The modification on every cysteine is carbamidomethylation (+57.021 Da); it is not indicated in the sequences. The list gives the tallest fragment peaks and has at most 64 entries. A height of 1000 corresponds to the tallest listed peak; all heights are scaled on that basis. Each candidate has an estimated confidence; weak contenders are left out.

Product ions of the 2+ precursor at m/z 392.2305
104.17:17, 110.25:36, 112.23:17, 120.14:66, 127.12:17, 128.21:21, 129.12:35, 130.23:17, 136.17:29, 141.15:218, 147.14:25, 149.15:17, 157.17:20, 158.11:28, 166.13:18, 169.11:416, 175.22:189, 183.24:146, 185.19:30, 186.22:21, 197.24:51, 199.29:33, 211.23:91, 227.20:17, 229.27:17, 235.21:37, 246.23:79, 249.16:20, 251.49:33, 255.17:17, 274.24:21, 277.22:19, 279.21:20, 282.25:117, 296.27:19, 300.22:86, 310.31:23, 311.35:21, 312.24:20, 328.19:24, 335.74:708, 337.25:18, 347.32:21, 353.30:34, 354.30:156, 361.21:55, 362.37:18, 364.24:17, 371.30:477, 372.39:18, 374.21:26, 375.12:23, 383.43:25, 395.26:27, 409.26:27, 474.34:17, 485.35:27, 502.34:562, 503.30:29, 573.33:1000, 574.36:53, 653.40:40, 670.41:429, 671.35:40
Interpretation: LPAMPVR
Confidence in the match: 0.99
Modified residues: none; Formula: C35H62N10O8S; Precursor mass error: -1.1 ppm; Explained intensity: 70%; Cleavages seen: 6 of 6; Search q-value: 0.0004; Order taken from the database: none
Peak assignments:
- 157.17: y1-H2O
- 158.11: y1-NH3
- 175.22: y1
- 183.24: a2
- 211.23: b2
- 274.24: y2
- 282.25: b3
- 335.74: y6^2+
- 353.30: y3-H2O
- 354.30: y3-NH3
- 371.30: y3
- 372.39: y3 isotope
- 395.26: b4-H2O
- 485.35: y4-NH3
- 502.34: y4
- 503.30: y4 isotope
- 573.33: y5
- 574.36: y5 isotope
- 653.40: y6-NH3
- 670.41: y6
- 671.35: y6 isotope

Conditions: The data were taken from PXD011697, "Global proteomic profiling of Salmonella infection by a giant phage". Recorded for this sample: organism: Salmonella enterica serovar Typhimurium; material: cells; medium: M9CA medium with glucose. The protease here was trypsin. The instrument used was Orbitrap Fusion Lumos. The fragment scans are low resolution (about ±0.5 m/z).